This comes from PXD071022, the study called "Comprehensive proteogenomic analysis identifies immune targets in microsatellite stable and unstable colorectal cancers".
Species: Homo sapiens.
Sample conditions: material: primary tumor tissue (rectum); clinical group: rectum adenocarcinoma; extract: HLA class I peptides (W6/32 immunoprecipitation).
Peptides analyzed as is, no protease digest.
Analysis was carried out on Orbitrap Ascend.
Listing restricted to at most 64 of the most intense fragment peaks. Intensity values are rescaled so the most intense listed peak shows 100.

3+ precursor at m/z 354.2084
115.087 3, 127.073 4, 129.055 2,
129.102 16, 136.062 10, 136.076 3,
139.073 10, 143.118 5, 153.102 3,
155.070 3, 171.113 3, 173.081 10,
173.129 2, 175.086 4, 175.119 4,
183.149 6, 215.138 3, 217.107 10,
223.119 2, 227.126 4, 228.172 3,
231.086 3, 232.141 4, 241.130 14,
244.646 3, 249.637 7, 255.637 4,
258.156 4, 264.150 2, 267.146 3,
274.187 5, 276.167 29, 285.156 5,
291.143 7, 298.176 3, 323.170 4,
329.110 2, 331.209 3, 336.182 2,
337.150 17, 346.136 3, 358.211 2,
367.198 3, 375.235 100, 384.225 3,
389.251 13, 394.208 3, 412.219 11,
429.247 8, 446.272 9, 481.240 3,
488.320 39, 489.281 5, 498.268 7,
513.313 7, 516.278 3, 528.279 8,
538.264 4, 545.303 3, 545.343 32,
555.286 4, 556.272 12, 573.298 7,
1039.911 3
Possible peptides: {"KVSNSGITRV": "high"}
Modified residues: none; Elemental formula: C44H81N15O15; Bond coverage: 6 of 9; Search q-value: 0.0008; Protein: T-complex protein 1 subunit delta (CCT4, P50991); Residues: 232-241; Species: Homo sapiens; Residues the ladder does not order: K1-V2, S3-N4, R9-V10
Fragment assignments: 143.118 int. GI-CO; 171.113 int. GI; 215.138 int. IT; 228.172 b2; 249.637 b5-H2O++; 258.156 int. TR; 274.187 y2; 298.176 b3-NH3; 346.136 int. SNSG; 358.211 y3-NH3; 375.235 y3; 412.219 b4-NH3; 429.247 b4; 488.320 y4; 498.268 b5-H2O; 516.278 b5; 545.303 a6; 545.343 y5; 555.286 b6-H2O; 556.272 b6-NH3; 573.298 b6